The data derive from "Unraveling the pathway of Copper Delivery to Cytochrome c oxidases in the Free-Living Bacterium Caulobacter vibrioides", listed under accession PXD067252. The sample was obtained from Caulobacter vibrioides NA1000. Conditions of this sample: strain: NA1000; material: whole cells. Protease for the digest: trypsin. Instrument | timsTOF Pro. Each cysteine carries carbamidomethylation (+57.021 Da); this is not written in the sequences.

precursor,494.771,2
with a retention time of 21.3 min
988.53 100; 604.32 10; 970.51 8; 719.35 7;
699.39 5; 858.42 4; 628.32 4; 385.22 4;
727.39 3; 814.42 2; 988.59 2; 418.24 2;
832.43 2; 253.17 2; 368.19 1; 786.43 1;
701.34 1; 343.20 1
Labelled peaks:
y4+: 418.24
y5+ +W: 604.32
y6+ +D: 719.35
b3+ +LRD: 385.22
b5+ +WG: 628.32
b6+ +V: 727.39
b7+ +S: 814.42
y6-H2O+: 701.34
y7-NH3+: 858.42
b2-NH3+: 253.17
b3-NH3+: 368.19
a6+: 699.39
a7+: 786.43
precursor+: 988.53
Match: LRDWGVSR
Probability correct: 99%
Elemental formula: C43H69N15O12 | Monoisotopic mass: 987.5250 Da | Explained intensity: 92% | Cleavages seen: 6 of 7 | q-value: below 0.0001 | Protein: Leucine--tRNA ligase (leuS, B8GW27) | Taxon: Caulobacter vibrioides | Order taken from the database: L1-R2